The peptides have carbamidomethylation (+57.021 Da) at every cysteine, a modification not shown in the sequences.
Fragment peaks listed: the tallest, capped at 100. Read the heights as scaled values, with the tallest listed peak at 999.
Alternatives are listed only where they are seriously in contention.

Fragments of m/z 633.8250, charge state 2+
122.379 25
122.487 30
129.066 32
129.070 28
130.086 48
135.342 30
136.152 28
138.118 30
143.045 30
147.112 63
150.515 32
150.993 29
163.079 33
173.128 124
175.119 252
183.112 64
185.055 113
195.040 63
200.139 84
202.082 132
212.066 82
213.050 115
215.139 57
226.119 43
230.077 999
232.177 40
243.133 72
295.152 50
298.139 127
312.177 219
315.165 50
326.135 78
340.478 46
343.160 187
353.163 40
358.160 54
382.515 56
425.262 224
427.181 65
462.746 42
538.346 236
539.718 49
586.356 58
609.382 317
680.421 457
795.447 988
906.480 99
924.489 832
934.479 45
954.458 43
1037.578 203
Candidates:
1. DNLEDAALLHR (high)
Theoretical neutral mass: 1265.6364 Da
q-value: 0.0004
Precursor neutral mass: 1265.635 Da
Peaks accounted for: 175.119 y1 | 202.082 a2 | 212.066 b2-H2O | 213.050 b2-NH3 | 215.139 LE-CO internal | 230.077 b2 | 243.133 LE internal | 295.152 y2-NH3 | 312.177 y2 | 315.165 a3 | 326.135 b3-NH3 | 343.160 b3 | 358.160 LED internal | 425.262 y3 | 462.746 y8 2+ | 538.346 y4 | 609.382 y5 | 680.421 y6 | 795.447 y7 | 906.480 y8-H2O | 924.489 y8 | 1037.578 y9

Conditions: The digest was prepared with trypsin. Data were collected on Orbitrap Fusion.